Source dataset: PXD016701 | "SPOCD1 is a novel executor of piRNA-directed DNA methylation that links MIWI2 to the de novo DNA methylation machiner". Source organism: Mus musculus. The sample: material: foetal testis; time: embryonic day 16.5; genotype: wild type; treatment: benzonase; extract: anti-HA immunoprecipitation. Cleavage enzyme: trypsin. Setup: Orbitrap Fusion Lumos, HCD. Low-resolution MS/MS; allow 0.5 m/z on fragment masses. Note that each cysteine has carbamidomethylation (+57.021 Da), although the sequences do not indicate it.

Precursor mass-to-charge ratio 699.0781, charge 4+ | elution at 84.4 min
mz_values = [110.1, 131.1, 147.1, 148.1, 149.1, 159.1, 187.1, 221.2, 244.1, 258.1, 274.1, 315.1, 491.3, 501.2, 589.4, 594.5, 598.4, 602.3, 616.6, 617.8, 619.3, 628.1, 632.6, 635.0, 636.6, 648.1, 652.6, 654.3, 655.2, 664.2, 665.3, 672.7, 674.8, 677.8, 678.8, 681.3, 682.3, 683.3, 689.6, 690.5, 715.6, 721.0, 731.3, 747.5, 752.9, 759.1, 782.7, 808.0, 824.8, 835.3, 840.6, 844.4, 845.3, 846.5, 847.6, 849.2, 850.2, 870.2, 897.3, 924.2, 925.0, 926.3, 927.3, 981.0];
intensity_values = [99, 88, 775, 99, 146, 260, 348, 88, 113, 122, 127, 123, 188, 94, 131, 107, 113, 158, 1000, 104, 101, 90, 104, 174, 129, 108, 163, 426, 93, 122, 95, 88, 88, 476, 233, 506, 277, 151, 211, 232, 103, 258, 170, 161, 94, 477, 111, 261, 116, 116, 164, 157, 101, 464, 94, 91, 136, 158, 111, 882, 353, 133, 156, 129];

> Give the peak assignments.
602.3 [y5] | 731.3 [y6 +E] | 844.4 [y7 +L] | 491.3 [y8 2+ +H] | 782.7 [y13 2+] | 924.2 [y16 2+ +PGE] | 616.6 [y16 3+] | 654.3 [y17 3+ +L] | 677.8 [y18 3+ +A] | 759.1 [y20 3+ +NE] | 187.1 [b2 +DA] | 258.1 [b3 +A] | 850.2 [b16 2+] | 159.1 [a2] | 846.5 [y22 3+ or y14 2+] | 110.1 [imm(H)] | 845.3 [y7 isotope]

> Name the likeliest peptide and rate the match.
DAADM(ox)NEALPGERPDTIHLEGLPCR, probability 99%

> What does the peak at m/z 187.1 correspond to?
The signal at m/z 187.1 corresponds to b2, namely the first 2 residues (DA), charge 1+.